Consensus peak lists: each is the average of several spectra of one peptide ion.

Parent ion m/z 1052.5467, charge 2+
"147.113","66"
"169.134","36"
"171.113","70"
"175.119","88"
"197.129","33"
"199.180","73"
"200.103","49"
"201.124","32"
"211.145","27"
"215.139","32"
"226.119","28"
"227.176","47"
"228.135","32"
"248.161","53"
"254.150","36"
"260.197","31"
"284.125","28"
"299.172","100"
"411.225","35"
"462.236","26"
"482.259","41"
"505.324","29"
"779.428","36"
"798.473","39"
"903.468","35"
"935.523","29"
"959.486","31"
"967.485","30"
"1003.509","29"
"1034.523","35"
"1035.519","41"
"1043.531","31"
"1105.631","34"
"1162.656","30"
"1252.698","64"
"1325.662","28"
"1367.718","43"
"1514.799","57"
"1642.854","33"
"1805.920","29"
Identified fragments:
147.113 → y(1) +K
248.161 → y(2) +T
411.225 → y(3) +Y
482.259 → y(4) +A
779.428 → y(7) +PSI
935.523 → y(8) +R
1105.631 → y(10) +GL
1252.698 → y(11) +F
1367.718 → y(12) +D
1514.799 → y(13) +F
1642.854 → y(14) +Q
1805.920 → y(15) +Y
903.468 → y(15)(2+)
967.485 → y(16)(2+) +Q
171.113 → b(2) +VA
299.172 → b(3) +Q
462.236 → b(4) +Y
1325.662 → b(11)
1043.531 → precursor-H2O(2+)
200.103 → int(AQ)
201.124 → int(SI)
Putative peptide: VAQYQFDFGLRPSIAYTK
Confidence: confident, 99%
Other contenders: n/a
Mods: none; Molecular formula: C99H146N24O27; Calculated mass: 2103.0789 Da; Share of listed intensity explained: 56%

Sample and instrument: This one is from Escherichia coli. Fragmentation method: HCD.